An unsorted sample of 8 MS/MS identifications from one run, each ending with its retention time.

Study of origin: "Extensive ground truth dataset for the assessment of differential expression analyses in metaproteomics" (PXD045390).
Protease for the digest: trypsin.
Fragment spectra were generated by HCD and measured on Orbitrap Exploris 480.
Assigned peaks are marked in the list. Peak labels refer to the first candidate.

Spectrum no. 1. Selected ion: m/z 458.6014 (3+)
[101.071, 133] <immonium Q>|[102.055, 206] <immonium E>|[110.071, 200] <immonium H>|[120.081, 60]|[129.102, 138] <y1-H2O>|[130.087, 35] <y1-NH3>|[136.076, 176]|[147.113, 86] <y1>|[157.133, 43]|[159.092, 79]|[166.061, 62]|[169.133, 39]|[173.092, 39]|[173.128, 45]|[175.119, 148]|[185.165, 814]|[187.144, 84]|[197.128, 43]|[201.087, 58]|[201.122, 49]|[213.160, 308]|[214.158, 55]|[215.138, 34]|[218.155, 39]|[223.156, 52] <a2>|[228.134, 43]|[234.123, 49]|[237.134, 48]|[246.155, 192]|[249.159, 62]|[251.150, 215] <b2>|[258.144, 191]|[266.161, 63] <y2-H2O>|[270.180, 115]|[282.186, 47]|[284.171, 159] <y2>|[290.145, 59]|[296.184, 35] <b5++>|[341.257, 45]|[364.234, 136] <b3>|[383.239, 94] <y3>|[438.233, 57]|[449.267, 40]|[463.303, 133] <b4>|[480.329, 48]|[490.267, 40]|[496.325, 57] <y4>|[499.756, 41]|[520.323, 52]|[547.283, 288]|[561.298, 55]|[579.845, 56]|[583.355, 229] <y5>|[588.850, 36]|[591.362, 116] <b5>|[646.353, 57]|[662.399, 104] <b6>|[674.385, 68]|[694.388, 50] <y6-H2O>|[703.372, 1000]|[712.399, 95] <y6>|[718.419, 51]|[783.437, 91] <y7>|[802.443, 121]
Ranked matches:
* LHLVQAESLVHK (secure, 99%)
Eluted at 58.2 min

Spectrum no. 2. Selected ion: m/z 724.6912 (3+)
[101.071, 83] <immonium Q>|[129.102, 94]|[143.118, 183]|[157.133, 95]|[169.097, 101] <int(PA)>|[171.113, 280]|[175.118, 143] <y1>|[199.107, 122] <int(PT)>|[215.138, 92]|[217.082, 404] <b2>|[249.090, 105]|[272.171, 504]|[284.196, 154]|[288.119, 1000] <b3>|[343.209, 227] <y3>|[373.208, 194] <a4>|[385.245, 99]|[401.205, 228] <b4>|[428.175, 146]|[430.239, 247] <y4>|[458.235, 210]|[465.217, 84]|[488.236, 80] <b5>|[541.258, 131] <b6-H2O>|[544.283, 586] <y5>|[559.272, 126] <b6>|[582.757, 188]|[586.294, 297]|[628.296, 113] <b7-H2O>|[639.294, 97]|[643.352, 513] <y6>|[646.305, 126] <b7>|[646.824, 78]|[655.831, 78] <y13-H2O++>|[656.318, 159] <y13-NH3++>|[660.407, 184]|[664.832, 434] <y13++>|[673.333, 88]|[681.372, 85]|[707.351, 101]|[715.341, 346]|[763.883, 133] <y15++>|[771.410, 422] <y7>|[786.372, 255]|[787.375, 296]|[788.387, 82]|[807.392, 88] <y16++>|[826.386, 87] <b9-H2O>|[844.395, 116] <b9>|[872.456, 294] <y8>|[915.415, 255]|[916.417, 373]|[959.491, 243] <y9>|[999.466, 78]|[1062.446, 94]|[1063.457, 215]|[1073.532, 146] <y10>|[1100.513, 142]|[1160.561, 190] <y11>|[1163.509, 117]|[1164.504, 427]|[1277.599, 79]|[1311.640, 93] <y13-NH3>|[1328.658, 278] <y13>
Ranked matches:
* TDAISASPTPASNSTQVNSPAR (secure, 99%)
Probable second peptide in the scan: GIITM[Oxidation]EAEGAGEPR [z=2] - b2 171.113, y2 272.171, b3 284.196, b4 385.245, y4 458.235, y6 586.294, y7 715.341, y8 786.372, y9 915.415, y10 1062.446
Eluted at 59.9 min

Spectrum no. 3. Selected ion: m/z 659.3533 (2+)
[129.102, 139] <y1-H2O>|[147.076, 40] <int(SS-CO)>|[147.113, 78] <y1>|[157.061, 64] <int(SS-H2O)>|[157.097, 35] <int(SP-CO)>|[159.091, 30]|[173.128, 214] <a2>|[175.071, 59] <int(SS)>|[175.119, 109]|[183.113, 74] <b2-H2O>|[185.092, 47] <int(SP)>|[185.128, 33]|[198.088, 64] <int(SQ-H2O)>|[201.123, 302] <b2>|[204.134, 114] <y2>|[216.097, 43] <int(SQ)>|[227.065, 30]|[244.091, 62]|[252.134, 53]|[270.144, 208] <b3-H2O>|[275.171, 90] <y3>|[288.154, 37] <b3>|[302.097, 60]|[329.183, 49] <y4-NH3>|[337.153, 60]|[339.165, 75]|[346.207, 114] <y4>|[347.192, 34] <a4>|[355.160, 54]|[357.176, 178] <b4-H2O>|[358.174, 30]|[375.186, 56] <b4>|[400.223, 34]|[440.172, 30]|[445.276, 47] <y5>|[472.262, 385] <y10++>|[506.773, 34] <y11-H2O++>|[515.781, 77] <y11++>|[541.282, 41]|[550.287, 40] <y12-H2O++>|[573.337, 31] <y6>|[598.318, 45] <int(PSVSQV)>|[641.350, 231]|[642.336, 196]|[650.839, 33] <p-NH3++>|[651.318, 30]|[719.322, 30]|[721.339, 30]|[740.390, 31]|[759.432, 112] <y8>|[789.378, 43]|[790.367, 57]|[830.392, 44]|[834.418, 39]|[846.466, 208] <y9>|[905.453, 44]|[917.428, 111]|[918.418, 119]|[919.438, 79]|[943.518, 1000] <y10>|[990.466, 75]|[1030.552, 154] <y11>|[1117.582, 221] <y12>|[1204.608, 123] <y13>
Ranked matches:
* LSSSPSVSQVAAGK (secure, 99%)
Eluted at 51.9 min

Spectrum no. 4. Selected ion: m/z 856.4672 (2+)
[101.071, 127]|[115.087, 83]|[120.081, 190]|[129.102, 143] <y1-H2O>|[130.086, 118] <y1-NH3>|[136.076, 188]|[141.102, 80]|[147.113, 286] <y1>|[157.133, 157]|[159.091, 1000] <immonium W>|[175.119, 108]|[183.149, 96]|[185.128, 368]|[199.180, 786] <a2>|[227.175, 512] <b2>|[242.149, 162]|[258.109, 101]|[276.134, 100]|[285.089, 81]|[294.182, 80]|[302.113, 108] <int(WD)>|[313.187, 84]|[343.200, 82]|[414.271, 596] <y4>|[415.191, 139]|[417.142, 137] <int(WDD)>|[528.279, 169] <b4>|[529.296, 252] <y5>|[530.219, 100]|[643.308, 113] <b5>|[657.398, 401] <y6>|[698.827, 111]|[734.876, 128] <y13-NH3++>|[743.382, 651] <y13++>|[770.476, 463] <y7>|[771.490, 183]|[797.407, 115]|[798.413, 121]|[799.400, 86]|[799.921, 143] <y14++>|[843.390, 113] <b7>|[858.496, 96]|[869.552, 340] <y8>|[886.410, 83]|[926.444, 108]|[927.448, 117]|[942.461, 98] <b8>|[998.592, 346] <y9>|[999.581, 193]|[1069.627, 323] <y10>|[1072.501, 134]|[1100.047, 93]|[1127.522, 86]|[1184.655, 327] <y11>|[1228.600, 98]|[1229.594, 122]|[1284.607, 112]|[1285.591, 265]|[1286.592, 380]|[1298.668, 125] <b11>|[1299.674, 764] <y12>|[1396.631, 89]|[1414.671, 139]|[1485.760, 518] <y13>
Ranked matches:
* LLWDDAEVIKDGPIK (secure, 99%)
Eluted at 101.8 min

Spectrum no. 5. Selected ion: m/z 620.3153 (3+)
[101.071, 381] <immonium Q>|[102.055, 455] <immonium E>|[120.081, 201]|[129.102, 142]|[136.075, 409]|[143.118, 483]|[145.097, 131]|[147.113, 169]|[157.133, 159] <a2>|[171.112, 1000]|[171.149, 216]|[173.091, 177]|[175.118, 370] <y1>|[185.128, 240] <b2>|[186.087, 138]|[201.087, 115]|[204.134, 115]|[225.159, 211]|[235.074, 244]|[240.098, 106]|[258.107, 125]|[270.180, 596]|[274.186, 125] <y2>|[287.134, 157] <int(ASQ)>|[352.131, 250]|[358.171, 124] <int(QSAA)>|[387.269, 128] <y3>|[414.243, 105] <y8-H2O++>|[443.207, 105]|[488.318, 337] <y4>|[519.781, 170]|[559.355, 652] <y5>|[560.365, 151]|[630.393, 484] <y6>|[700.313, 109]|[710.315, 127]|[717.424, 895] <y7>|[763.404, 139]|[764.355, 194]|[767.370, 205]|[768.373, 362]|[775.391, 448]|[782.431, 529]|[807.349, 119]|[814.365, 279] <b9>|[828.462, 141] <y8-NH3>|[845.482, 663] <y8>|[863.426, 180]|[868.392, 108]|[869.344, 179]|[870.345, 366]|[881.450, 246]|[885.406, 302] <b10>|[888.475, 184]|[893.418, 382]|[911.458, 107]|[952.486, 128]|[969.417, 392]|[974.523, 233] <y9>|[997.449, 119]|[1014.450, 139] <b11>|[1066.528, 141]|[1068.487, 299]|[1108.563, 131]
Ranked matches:
* IASQGGGENAEQSAATLVR (secure, 99%)
Probable second peptide in the scan: MGYISQNDLAK [z=2] - y1 147.113, b3 352.131, y7 775.391, y8 888.475, y10 1108.563
Eluted at 62.4 min

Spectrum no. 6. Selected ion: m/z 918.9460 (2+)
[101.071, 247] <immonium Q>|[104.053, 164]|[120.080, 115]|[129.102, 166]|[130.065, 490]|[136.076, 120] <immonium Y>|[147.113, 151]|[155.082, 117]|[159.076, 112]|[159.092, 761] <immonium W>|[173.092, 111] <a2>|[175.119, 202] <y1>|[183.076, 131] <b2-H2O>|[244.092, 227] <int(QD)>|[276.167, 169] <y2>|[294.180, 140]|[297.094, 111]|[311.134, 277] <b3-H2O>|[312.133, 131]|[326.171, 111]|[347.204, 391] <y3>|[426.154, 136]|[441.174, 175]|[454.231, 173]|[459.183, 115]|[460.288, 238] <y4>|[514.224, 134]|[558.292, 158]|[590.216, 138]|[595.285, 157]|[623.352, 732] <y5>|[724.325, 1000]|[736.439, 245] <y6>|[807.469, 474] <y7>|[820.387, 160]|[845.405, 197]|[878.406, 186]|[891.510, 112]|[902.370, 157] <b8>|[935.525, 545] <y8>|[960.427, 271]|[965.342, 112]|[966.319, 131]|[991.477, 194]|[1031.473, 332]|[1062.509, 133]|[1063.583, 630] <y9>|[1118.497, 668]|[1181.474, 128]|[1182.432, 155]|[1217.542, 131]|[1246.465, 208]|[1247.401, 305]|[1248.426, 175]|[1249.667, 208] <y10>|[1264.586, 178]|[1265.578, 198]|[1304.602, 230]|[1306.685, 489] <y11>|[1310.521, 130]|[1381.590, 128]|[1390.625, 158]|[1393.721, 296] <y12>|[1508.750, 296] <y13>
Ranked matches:
* EAQDSGWQQAIYLATR (secure, 99%)
Eluted at 108.3 min

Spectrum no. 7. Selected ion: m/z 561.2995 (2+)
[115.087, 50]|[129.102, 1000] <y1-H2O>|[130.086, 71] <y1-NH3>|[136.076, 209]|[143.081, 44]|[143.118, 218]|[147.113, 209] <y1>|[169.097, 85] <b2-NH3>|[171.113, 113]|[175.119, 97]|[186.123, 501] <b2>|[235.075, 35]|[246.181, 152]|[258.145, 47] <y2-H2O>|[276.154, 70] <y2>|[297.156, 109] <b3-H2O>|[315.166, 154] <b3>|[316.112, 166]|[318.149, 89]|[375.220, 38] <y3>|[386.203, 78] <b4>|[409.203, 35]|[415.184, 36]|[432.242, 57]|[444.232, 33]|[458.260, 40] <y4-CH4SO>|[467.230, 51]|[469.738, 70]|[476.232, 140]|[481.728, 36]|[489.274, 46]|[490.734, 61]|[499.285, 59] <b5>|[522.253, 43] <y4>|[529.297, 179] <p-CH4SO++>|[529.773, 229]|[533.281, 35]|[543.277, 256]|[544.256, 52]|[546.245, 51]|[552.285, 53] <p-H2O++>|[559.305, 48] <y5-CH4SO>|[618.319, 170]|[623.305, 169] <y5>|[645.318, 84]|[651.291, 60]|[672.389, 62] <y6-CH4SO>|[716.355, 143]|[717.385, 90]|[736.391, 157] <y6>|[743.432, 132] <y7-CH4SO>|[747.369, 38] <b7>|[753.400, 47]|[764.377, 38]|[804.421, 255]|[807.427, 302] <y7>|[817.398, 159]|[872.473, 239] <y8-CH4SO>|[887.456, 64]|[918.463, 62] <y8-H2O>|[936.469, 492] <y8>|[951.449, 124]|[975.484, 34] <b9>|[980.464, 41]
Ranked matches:
* GKEALTM[Oxidation]VEK (secure, 99%)
Probable second peptide in the scan: AAYTAVM[Oxidation]SHR [z=2] - b2 143.081, y1 175.119, y4 546.245, y6 716.355, y7 817.398, y8 980.464
Eluted at 36.4 min

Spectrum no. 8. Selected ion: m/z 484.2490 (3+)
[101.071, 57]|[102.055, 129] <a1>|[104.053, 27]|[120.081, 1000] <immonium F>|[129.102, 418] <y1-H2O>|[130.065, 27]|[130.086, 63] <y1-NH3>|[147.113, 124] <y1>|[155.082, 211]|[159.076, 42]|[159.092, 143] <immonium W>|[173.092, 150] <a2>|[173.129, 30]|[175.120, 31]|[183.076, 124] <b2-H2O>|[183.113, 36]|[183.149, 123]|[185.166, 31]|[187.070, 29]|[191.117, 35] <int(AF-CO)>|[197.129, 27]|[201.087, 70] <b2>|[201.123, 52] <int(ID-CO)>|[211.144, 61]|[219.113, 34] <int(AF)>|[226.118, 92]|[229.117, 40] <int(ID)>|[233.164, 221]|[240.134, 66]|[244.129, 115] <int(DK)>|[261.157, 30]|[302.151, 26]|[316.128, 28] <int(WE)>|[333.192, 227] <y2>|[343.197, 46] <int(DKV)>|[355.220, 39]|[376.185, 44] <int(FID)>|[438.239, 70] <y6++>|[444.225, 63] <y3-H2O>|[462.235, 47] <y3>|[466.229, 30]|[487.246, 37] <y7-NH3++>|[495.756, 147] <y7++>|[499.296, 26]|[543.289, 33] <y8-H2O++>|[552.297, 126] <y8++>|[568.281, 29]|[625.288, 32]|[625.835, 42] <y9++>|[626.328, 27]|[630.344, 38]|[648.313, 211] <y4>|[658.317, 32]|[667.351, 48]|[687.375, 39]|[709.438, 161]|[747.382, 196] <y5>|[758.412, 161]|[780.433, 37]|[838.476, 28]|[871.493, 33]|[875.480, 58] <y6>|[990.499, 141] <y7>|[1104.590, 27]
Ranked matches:
* EAFIDKVWEWK (secure, 99%)
Eluted at 102.8 min